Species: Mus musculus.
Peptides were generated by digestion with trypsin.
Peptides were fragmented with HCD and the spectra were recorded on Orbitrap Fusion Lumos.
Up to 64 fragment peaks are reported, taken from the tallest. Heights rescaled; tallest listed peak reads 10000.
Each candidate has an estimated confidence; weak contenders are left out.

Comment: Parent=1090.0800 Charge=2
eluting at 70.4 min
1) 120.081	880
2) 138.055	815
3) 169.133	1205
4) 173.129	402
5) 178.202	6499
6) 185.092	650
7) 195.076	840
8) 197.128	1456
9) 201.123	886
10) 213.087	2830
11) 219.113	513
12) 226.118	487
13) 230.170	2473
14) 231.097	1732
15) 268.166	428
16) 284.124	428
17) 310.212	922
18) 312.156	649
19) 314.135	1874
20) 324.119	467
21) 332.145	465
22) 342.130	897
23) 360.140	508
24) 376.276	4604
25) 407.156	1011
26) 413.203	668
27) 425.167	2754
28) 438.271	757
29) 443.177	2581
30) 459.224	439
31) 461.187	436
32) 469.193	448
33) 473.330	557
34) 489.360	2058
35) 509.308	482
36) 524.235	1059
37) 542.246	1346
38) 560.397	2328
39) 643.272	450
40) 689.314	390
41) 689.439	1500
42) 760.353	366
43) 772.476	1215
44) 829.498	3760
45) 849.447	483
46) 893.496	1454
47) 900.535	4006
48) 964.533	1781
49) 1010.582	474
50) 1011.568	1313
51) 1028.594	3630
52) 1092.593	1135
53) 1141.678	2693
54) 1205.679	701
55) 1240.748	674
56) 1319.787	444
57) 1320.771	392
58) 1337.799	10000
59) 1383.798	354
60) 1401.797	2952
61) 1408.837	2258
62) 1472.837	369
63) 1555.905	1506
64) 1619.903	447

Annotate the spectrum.
376.28: y1
489.36: y2
560.40: y3
689.44: y4
893.50: y6
964.53: y7
1092.59: y8
1205.68: y9
1401.80: y11
1472.84: y12
1619.90: y13
231.10: b2
360.14: b3
461.19: b4
772.48: y5-CH4SO
829.50: y6-CH4SO
900.54: y7-CH4SO
1028.59: y8-CH4SO
1141.68: y9-CH4SO
1240.75: y10-CH4SO
1337.80: y11-CH4SO
1383.80: y11-H2O
1408.84: y12-CH4SO
1555.91: y13-CH4SO
213.09: b2-H2O
342.13: b3-H2O
443.18: b4-H2O
542.25: b5-H2O
689.31: b6-H2O
760.35: b7-H2O
332.15: a3
268.17: internal APV
310.21: internal PVI
438.27: internal PVIQ
509.31: internal PVIQA
120.08: immonium F
230.17: cleaved tag

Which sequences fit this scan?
{"ETETVFAPVIQAGM(ox)EALK(tmt)": 0.99}

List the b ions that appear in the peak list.
b2, b3 and b4.

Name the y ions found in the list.
y1, y2, y3, y4, y6, y7, y8, y9, y11, y12 and y13.